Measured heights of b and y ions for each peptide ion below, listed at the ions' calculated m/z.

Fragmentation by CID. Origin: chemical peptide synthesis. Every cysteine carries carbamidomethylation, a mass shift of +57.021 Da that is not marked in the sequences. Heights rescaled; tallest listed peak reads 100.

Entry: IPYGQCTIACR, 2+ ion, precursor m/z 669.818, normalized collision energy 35
211.144 (1) = b2
335.150 (3) = y2
374.207 (2) = b3
406.187 (9) = y3
431.229 (1) = b4
519.271 (3) = y4
559.287 (3) = b5
564.750 (5) = y9++
613.276 (100) = y10++
620.318 (6) = y5
780.349 (12) = y6
820.366 (2) = b7
908.408 (4) = y7
933.450 (2) = b8
965.429 (21) = y8
1128.492 (13) = y9
1225.545 (2) = y10

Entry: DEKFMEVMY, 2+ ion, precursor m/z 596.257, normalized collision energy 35
182.081 (25) = y1
245.077 (4) = b2
313.122 (49) = y2
373.172 (6) = b3
412.190 (18) = y3
440.199 (15) = b7++
505.720 (49) = b8++
520.240 (5) = b4
541.233 (22) = y4
651.281 (28) = b5
672.273 (5) = y5
780.323 (41) = b6
819.342 (8) = y6
879.392 (100) = b7
947.437 (11) = y7
1010.432 (99) = b8

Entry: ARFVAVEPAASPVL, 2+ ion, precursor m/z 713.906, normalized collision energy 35
231.170 (2) = y2
328.223 (35) = y3
375.214 (2) = b3
387.219 (2) = b7++
415.255 (26) = y4
474.282 (9) = b4
486.292 (5) = y5
506.782 (1) = b10++
545.319 (8) = b5
550.298 (8) = b11++
557.329 (1) = y6
598.825 (25) = b12++
644.388 (88) = b6
648.359 (75) = b13++
654.382 (64) = y7
678.388 (5) = y13++
773.430 (80) = b7
783.425 (67) = y8
870.483 (2) = b8
882.493 (5) = y9
941.520 (15) = b9
953.530 (8) = y10
1012.557 (55) = b10
1099.589 (100) = b11
1199.667 (2) = y12

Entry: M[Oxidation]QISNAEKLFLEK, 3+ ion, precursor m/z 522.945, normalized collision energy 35
276.101 (20) = b2
325.200 (3) = y5++
389.185 (29) = b3
453.768 (6) = y7++
476.217 (3) = b4
489.287 (11) = y8++
516.263 (3) = b9++
536.308 (11) = y4
546.308 (9) = y9++
590.260 (91) = b5
646.366 (100) = y11++
649.392 (17) = y5
661.297 (9) = b6
710.861 (26) = b12++
777.487 (9) = y6
790.340 (3) = b7

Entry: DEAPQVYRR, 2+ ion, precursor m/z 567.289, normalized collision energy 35
175.119 (2) = y1
245.077 (4) = b2
409.735 (16) = y6++
445.254 (77) = y7++
494.283 (1) = y3
509.775 (100) = y8++
818.463 (2) = y6
959.458 (5) = b8

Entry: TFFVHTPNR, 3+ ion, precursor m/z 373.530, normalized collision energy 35
249.123 (22) = b2
312.664 (5) = y5++
362.198 (6) = y6++
386.215 (3) = y3
435.733 (100) = y7++
487.262 (2) = y4
509.267 (9) = y8++